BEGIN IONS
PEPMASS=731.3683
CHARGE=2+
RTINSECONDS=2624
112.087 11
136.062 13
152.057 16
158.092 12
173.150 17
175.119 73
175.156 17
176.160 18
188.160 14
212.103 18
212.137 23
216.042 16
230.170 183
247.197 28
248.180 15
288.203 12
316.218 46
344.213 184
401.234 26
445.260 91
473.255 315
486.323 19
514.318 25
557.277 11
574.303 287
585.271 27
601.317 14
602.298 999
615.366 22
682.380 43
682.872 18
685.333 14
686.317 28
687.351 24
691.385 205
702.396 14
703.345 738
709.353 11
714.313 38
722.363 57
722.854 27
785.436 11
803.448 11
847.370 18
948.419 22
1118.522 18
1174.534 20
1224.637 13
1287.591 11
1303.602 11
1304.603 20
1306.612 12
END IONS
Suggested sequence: (+229.16)-NGLTSTY(+79.97)AGIR
Confidence: 0.99
PTMs: a TMT 6/10/11-plex tag on the N-terminus and phosphorylation on Y7; Chemical formula: C57[13C]4H102N16[15N]O22P; Monoisotopic mass: 1460.7227 Da; Error: -0.5 ppm; Matched intensity: 22%; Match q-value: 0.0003; Protein match: Roundabout homolog 1 (ROBO1, Q9Y6N7); Protein positions: 926-936
Interpreted peaks:
112.09,imm R-NH3
158.09,y1-NH3
175.12,y1
216.04,imm Y(ph)
230.17,tag ion
288.20,y2
316.22,a1
344.21,b1
401.23,b2
486.32,a3
514.32,b3
615.37,b4
682.38,prec-H3PO4(2+)
702.40,b5
722.36,prec-H2O(2+)
722.85,prec-NH3(2+)
785.44,b6-H2O
803.45,b6
847.37,y7
948.42,y8
1118.52,y10
1174.53,b9

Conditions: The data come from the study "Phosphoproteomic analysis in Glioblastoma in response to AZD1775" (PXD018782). Organism(s): Homo sapiens. Sample conditions: strain: patient-derived xenograft line GBM84; material: glioblastoma xenograft tumour tissue; health: glioblastoma; method: TMT6plex labelling. Enzyme: trypsin. Fragmentation was done with HCD.